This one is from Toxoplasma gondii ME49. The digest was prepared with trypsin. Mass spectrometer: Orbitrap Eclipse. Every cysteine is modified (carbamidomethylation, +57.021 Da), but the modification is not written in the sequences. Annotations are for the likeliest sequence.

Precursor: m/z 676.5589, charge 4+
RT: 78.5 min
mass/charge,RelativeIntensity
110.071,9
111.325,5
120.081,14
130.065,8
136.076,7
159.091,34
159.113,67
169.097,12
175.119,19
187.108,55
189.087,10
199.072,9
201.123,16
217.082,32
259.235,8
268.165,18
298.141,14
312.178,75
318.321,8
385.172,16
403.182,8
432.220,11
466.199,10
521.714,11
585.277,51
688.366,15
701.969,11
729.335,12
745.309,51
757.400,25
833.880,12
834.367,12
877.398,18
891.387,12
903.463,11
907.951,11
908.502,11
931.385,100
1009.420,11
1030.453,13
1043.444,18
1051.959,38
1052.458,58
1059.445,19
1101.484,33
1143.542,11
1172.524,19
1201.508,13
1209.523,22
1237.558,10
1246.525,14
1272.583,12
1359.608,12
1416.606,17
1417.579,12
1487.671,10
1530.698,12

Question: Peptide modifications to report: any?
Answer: No, none.

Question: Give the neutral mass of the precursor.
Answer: The neutral mass is 2702.206 Da, from (m/z − 1.00728) × 4.

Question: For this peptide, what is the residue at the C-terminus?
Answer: Arginine, written R.

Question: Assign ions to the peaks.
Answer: 175.119 y1; 312.178 y2; 585.277 y5; 745.309 y6; 931.385 y7; 466.199 y7^2+; 1059.445 y8; 1172.524 y9; 1416.606 y11; 833.880 y13^2+; 877.398 y14^2+; 1051.959 y17^2+; 1101.484 y18^2+; 1209.523 y20^2+; 187.108 b2; 521.714 y8-NH3^2+; 1043.444 y17-NH3^2+; 169.097 b2-H2O; 268.165 b3-H2O; 159.113 a2; 189.087 int SE-CO; 199.072 int SE-H2O; 217.082 int SE; 403.182 int SVSE; 110.071 imm(H); 120.081 imm(F); 159.091 imm(W); 1052.458 y17^2+ M+1

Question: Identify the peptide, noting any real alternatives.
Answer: VSVSEVSFDSHIEDIQWCGTDHR, almost certain